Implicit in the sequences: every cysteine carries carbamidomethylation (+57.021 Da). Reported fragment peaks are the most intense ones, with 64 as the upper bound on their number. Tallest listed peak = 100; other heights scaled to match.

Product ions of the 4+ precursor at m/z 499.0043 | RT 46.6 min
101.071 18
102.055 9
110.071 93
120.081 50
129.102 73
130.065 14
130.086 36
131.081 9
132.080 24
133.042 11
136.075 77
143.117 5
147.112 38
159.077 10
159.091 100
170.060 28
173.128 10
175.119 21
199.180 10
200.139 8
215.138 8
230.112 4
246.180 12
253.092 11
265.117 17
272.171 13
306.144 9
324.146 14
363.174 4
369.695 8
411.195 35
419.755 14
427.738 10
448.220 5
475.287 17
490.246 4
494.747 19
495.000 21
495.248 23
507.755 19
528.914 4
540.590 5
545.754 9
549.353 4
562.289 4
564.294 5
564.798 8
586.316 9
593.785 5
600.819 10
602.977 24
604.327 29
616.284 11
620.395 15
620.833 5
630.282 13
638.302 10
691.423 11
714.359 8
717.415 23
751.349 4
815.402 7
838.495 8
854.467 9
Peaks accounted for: y1 +K (147.112); y2 +V (246.180); y4 +TQ (475.287); y5 +E (604.327); y6 +L (717.415); y7 +H (854.467); y7^2 (427.738); y8^2 +C (507.755); y9^2 +L (564.294); y10^2 +L (620.833); y15^3 (602.977); b2 +WH (324.146); b8^2 (490.246); b13^3 (540.590); y1-H2O (129.102); y1-NH3 (130.086); y5-H2O (586.316); b10-NH3^2 (630.282); b12-NH3^2 (751.349); precursor-NH3^4 (494.747); internal-TQ (230.112); internal-HD (253.092); immonium Q (101.071); immonium E (102.055); immonium H (110.071); immonium C(cam) (133.042); immonium W (159.091); precursor-NH3^4 iso1 (495.000); precursor-NH3^4 iso2 (495.248)
Best candidate: WHDKGELLCHLETQVK 99%
Modifications: only the fixed ones; Formula: C88H137N25O26S; Backbone bonds with an ion: 12 of 15; Precursor neutral mass: 1991.988 Da; Stretches of unproven order: D3-E6

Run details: Organism of origin: Homo sapiens. Recorded for this sample: material: ejaculated spermatozoa. Protein digestion was performed with trypsin. Precursor fragmentation: HCD.